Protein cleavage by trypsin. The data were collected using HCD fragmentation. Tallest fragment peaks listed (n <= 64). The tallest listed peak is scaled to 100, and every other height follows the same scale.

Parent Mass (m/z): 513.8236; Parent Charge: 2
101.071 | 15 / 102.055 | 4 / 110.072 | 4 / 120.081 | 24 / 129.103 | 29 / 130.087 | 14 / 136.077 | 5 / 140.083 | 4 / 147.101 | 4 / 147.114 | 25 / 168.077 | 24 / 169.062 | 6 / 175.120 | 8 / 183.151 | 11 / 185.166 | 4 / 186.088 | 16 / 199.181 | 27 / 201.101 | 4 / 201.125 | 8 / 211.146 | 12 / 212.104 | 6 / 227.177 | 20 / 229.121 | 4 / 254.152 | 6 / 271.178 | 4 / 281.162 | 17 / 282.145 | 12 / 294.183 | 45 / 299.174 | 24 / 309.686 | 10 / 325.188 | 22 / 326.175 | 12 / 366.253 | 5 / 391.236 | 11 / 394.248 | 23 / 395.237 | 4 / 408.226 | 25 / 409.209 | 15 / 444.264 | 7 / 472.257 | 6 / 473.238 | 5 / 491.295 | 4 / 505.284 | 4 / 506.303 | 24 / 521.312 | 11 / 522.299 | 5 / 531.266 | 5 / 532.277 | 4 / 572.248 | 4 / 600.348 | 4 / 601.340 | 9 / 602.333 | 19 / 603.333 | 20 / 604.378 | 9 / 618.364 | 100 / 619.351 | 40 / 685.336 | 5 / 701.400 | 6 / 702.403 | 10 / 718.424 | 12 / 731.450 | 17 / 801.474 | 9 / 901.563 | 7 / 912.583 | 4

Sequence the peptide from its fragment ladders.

Neutral mass 1025.633 Da (precursor m/z 513.8236, 2+).

y-ion ladder, read starting at the C-terminus, from H2O plus a proton (19.018):
y1 147.114: +128.096 = K
y2 294.183: +147.069 = F
y3 391.236: +97.053 = P
y4 505.284: +114.048 = N
y5 602.333: +97.049 = P
y6 701.400: +99.067 = V
Step from the last y ion to MH+: 325.24 = an unresolved gap

Putting the steps together: {325.24}VPNPFK. This is not a full sequence.

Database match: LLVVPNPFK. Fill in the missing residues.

- LLV: calculated 325.237, observed 325.24
The whole peptide comes to 1025.627 Da, against 1025.633 measured.

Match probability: 99%
Peaks accounted for: 294.183 -> y2, 129.103 -> y1-H2O, 199.181 -> a2, 147.114 -> y1, 408.226 -> internal-VPNP, 120.081 -> imm F, 227.177 -> b2, 602.333 -> y5, 130.087 -> y1-NH3, 391.236 -> y3, 701.400 -> y6, 505.284 -> y4